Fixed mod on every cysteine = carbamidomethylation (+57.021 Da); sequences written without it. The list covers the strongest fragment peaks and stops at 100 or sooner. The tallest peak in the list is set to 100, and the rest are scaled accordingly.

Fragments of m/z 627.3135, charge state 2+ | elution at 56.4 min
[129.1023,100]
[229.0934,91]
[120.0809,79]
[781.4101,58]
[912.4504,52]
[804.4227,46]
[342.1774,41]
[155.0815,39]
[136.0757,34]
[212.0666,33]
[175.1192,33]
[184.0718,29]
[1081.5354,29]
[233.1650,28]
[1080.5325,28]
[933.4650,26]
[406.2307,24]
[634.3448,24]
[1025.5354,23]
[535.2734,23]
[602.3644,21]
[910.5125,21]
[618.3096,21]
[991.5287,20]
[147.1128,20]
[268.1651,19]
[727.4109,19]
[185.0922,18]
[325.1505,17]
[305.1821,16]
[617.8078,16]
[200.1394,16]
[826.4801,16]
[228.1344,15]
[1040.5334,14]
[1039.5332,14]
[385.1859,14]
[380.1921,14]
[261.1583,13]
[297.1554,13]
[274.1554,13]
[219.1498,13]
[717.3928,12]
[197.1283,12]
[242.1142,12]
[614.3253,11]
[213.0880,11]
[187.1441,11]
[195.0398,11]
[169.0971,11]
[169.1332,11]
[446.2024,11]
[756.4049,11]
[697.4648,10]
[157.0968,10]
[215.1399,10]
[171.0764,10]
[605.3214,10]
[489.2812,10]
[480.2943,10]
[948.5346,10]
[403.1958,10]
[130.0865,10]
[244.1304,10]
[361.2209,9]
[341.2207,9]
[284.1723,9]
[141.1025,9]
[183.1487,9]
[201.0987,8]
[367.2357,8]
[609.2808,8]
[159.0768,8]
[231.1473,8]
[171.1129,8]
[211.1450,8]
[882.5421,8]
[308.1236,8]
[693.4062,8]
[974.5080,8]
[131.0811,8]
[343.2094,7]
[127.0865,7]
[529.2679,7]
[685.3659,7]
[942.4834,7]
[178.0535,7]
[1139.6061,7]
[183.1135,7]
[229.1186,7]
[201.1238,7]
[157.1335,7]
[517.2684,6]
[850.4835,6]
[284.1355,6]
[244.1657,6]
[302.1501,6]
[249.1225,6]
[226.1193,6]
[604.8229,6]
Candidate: NNLMFVETSAK, 0.99
Modifications: none; Calculated monoisotopic mass: 1252.6122 Da; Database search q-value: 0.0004; Order taken from the database: S9-A10
Annotated peaks: 129.10 is y1-H2O, 229.09 is b2, 120.08 is immonium F, 781.41 is y7, 912.45 is y8, 342.18 is b3, 212.07 is b2-NH3, 406.23 is y4, 634.34 is y6, 1025.54 is y9, 535.27 is y5, 618.31 is prec-H2O++, 147.11 is y1, 325.15 is b3-NH3, 305.18 is y3, 200.14 is y2-H2O, 130.09 is y1-NH3, 201.10 is a2, 201.12 is y2-NH3

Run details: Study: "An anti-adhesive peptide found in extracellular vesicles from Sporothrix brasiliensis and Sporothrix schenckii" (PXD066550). Sampled organism(s): Sporothrix sp. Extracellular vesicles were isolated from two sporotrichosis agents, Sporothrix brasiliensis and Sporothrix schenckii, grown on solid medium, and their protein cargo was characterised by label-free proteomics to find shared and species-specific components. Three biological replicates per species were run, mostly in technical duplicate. The peptides come from proteins digested with trypsin. MS/MS on Orbitrap Exploris 480, fragmentation by HCD.